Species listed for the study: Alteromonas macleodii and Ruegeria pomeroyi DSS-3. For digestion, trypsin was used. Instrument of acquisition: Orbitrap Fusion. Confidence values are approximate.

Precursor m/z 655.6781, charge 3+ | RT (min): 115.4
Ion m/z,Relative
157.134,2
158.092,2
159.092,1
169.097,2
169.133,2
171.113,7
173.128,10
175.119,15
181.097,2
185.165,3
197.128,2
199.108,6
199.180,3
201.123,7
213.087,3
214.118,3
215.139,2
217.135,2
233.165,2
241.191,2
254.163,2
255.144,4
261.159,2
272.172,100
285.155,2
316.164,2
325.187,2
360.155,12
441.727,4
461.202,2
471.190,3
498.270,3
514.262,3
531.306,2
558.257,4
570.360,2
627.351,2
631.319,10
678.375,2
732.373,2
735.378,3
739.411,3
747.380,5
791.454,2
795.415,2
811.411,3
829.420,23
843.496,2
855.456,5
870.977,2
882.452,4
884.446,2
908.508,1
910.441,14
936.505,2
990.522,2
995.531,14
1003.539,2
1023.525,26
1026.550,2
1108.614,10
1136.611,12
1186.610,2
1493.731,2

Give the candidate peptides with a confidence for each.
SLAFGRDYIIPTPFDPR - 99%

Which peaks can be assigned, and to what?
  158.09 y1-17
  171.11 internal-PT-28
  173.13 a2
  175.12 y1
  181.10 internal-PT-18
  199.11 internal-PT
  201.12 b2
  213.09 internal-DP
  254.16 y2-18
  255.14 y2-17
  272.17 y2
  316.16 y5^2
  360.16 internal-PFD
  461.20 internal-TPFD
  558.26 internal-PTPFD
  631.32 y5
  732.37 y6
  747.38 b7
  811.41 y7-18
  829.42 y7
  882.45 a8
  910.44 b8
  995.53 a9
  1023.53 b9
  1108.61 a10
  1136.61 b10

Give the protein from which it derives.
NADP-dependent malic enzyme (maeB, Q5LWG9, Ruegeria pomeroyi), residues 371 to 387.

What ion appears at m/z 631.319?
m/z 631.319 is due to y5, that is, the last 5 residues (PFDPR), charge 1+.

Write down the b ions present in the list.
b2, b7, b8, b9 and b10.